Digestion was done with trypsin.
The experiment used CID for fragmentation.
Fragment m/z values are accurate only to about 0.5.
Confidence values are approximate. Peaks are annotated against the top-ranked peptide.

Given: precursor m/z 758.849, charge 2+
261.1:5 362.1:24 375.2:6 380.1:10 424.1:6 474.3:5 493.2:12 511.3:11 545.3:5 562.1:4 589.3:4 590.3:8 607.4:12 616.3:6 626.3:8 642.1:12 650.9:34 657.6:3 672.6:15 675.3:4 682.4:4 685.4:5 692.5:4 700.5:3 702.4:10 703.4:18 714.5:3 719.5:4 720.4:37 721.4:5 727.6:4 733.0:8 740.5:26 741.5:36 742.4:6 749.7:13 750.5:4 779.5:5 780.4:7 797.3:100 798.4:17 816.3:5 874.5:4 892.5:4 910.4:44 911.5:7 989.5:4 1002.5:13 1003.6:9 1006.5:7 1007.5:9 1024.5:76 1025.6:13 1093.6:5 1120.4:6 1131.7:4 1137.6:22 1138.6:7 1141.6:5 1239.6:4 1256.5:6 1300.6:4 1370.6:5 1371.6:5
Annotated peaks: y7 (797.3); y9 (1024.5); y8 (910.4); b6 (720.4); y11²⁺ (650.9); y6 (740.5); b3-H2O (362.1); y10 (1137.6); b6-NH3 (703.4); y7 iso1 (798.4); precursor-H2O²⁺ (749.7); y9 iso1 (1025.6); y11-H2O²⁺ (642.1); b4 (493.2); b5 (607.4); y4 (511.3); b6-H2O (702.4); b3 (380.1); y9-NH3 (1007.5); y5 (626.3); b5-NH3 (590.3); y10 iso1 (1138.6); y8 iso1 (911.5); b11 (1256.5); y3 (424.1); b6 iso1 (721.4); b10 (1093.6); b12 iso1 (1371.6); y2 (261.1); b12 (1370.6); b8-NH3 (874.5); b5-H2O (589.3); b9-NH3 (989.5); y11 (1300.6); y8-H2O (892.5); b11-NH3 (1239.6)
Best match: DTYLNLGNDSYNK (confidence 99%)
Elemental formula: C65H97N17O25; Calculated mass: 1515.6842 Da; Explained intensity: 76%; Backbone bonds with an ion: 11 of 12; Source protein: Transcriptional attenuator, LytR family (SAMN02745229_02852, A0A1M6A095); Taxon: Butyrivibrio fibrisolvens; Measured neutral mass: 1515.683 Da